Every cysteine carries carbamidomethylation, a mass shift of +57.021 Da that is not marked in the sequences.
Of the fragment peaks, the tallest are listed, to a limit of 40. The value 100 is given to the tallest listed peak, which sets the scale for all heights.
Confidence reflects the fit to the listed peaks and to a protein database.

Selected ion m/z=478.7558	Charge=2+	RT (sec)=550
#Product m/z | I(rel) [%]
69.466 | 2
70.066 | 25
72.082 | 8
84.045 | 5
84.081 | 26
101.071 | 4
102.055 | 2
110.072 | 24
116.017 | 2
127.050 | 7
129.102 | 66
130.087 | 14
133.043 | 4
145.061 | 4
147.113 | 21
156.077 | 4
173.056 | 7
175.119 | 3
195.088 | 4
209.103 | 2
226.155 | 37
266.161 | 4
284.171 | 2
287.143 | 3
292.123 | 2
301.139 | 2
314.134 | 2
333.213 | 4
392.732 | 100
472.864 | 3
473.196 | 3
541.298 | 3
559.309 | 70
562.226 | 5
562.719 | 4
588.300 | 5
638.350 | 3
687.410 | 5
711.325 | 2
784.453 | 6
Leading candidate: GDPKPESVK (confidence 0.99)
Calculated mass: 955.4975 Da | Error: -0.4 ppm | Cleavages seen: 6 of 8 | Observed mass: 955.497 Da
Assignments: 147.113 y1+, 333.213 y3+, 559.309 y5+, 687.410 y6+, 784.453 y7+, 392.732 y7++, 173.056 b2+, 711.325 b7+, 129.102 y1-H2O+, 130.087 y1-NH3+, 541.298 y5-H2O+, 145.061 a2+, 226.155 internal-PK, 314.134 internal-PES, 638.350 internal-PKPESV, 70.066 imm P, 72.082 imm V, 84.045 imm E-H2O, 84.081 imm K-NH3, 102.055 imm E

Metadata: The origin of the sample is Methylocystis hydrogenophila. The sample: strain: SC2; material: cells. The digesting enzyme was trypsin. MS used: Q Exactive.